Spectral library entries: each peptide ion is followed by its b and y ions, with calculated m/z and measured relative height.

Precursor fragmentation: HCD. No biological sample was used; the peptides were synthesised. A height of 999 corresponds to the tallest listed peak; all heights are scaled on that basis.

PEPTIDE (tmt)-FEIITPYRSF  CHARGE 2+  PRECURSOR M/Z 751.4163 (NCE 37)
166.09  70 (y1)
253.12  90 (y2)
377.24  350 (b1)
409.22  60 (y3)
506.28  999 (b2)
563.30  20 (y9^2)
572.28  20 (y4)
619.37  919 (b3)
625.36  270 (b8^2)
668.88  80 (b9^2)
669.34  310 (y5)
732.45  729 (b4)
770.38  260 (y6)
833.50  779 (b5)
883.47  290 (y7)
996.55  400 (y8)
1093.61  100 (b7)
1125.59  370 (y9)

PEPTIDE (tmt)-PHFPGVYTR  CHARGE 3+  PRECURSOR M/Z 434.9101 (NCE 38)
175.12  180 (y1)
232.64  200 (b2^2)
276.17  50 (y2)
306.18  30 (b3^2)
327.22  40 (b1)
346.69  150 (y6^2)
383.22  30 (b5^2)
439.23  170 (y3)
464.28  999 (b2)
538.30  120 (y4)
595.32  579 (y5)
611.35  100 (b3)
692.37  549 (y6)

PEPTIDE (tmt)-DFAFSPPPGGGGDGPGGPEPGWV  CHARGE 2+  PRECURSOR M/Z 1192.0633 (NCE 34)
304.17  230 (y2)
345.20  180 (b1)
361.19  60 (y3)
458.24  789 (y4)
492.27  210 (b2)
563.30  460 (b3)
684.34  50 (y6)
710.37  609 (b4)
797.40  999 (b5)
894.46  120 (b6)
895.43  120 (y9)
952.45  100 (y10)
991.51  60 (b7)
1145.58  40 (b9)
1202.60  40 (b10)
1392.62  30 (y16)
1431.67  90 (b13)
1488.70  60 (b14)
1489.67  110 (y17)
1586.72  120 (y18)
1925.89  30 (b19)

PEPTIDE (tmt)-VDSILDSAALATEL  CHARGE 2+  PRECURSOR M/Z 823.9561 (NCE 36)
132.10  39 (y1)
261.14  52 (y2)
329.24  117 (b1)
362.19  65 (y3)
433.23  26 (y4)
444.27  272 (b2)
531.30  156 (b3)
644.38  921 (b4)
757.47  441 (b5)
872.49  649 (b6)
959.52  260 (b7)
1030.56  402 (b8)
1101.60  999 (b9)
1214.68  143 (b10)

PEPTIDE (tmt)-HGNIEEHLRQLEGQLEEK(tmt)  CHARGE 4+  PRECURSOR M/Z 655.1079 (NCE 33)
269.65  60 (b3^2)
326.19  40 (b4^2)
374.23  80 (y4^2)
376.28  500 (y1)
390.71  40 (b5^2)
481.93  110 (b10^3)
505.32  829 (y2)
519.62  80 (b11^3)
523.76  70 (b7^2)
538.29  90 (b3)
562.64  200 (b12^3)
570.32  40 (y12^3)
581.64  120 (b13^3)
624.33  799 (b14^3)
634.36  999 (y3)
658.36  60 (b9^2)
662.02  260 (b15^3)
705.04  170 (b16^3)
722.39  100 (b10^2)
729.91  50 (y10^2)
747.45  320 (y4)
778.93  90 (b11^2)
780.42  80 (b5)
786.45  100 (y11^2)
843.45  320 (b12^2)
854.98  70 (y12^2)
871.96  260 (b13^2)
919.50  60 (y13^2)
932.53  40 (y6)
935.99  769 (b14^2)
992.53  90 (b15^2)

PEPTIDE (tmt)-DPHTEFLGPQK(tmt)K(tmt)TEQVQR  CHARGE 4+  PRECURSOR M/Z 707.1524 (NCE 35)
175.12  290 (y1)
290.16  100 (b3^2)
303.18  10 (y2)
340.68  80 (b4^2)
345.20  999 (b1)
402.25  10 (y3)
405.20  130 (b5^2)
442.25  70 (b2)
478.74  70 (b6^2)
530.30  50 (y4)
535.28  10 (b7^2)
559.33  10 (y7^2)
563.79  10 (b8^2)
567.35  40 (y10^3)
579.31  60 (b3)
586.35  70 (y11^3)
624.05  20 (y12^3)
659.35  20 (y5)
673.07  30 (y13^3)
680.36  20 (b4)
716.08  10 (y14^3)
749.77  50 (y15^3)
760.39  30 (y6)
766.10  10 (b14^3)
795.45  50 (y16^3)
809.40  20 (b5)
827.80  100 (y17^3)
850.51  80 (y10^2)
879.03  150 (y11^2)
884.50  50 (b17^3)
1009.10  60 (y13^2)
1069.55  20 (b7)
1073.62  50 (y14^2)
1124.15  50 (y15^2)

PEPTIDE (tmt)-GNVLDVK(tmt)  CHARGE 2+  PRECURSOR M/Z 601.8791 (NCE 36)
287.19  100 (b1)
376.28  360 (y1)
401.23  240 (b2)
475.34  839 (y2)
500.30  280 (b3)
590.37  230 (y3)
613.39  170 (b4)
703.46  240 (y4)
728.41  999 (b5)
827.48  160 (b6)
916.57  80 (y6)

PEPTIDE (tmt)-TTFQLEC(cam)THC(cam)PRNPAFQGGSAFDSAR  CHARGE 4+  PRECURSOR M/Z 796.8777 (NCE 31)
175.12  154 (y1)
333.19  461 (y3)
448.22  77 (y4)
571.76  77 (y11^2)
579.33  154 (b3)
595.28  230 (y5)
625.63  230 (b13^3)
655.81  77 (y13^2)
657.98  154 (b14^3)
658.97  77 (y18^3)
666.32  230 (y6)
674.33  230 (b9^2)
681.66  845 (b15^3)
707.39  538 (b4)
730.69  461 (b16^3)
746.00  154 (y20^3)
753.35  154 (y7)
754.35  307 (b10^2)
773.37  615 (b17^3)
810.37  230 (y8)
811.39  230 (b19^3)
820.48  230 (b5)
839.41  692 (y16^2)
840.40  230 (b20^3)
867.40  999 (y9)
919.42  615 (y17^2)
937.95  154 (b13^2)
949.52  307 (b6)
951.44  230 (b23^3)
952.10  154 (y25^3)
987.95  461 (y18^2)
995.45  384 (y10)
1021.99  461 (b15^2)
1038.48  230 (y19^2)
1095.52  384 (b16^2)
1109.55  77 (b7)
1118.49  307 (y20^2)
1142.52  384 (y11)
1159.55  154 (b17^2)
1183.01  154 (y21^2)
1210.60  154 (b8)

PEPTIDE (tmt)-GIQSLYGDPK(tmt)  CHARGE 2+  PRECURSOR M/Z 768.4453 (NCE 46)
287.19  819 (b1)
376.28  330 (y1)
400.28  430 (b2)
473.33  999 (y2)
528.33  480 (b3)
615.37  360 (b4)
728.45  90 (b5)
891.51  20 (b6)
1063.56  30 (b8)

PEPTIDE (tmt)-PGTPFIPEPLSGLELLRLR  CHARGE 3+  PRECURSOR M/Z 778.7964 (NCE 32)
175.12  180 (y1)
288.20  50 (y2)
335.74  130 (y5^2)
384.24  50 (b2)
400.26  10 (y6^2)
485.29  360 (b3)
528.83  50 (y9^2)
557.39  20 (y4)
633.90  999 (y11^2)
670.47  30 (y5)
729.41  480 (b5)
746.95  450 (y13^2)
799.51  30 (y6)
803.49  40 (y14^2)
842.50  559 (b6)
925.55  350 (y16^2)
969.62  50 (y8)
976.07  30 (y17^2)
1004.58  30 (y18^2)
1024.09  70 (b17^2)
1056.65  50 (y9)
1068.59  260 (b8)
1080.64  110 (b18^2)
1266.79  70 (y11)
1278.73  10 (b10)
1492.88  40 (y13)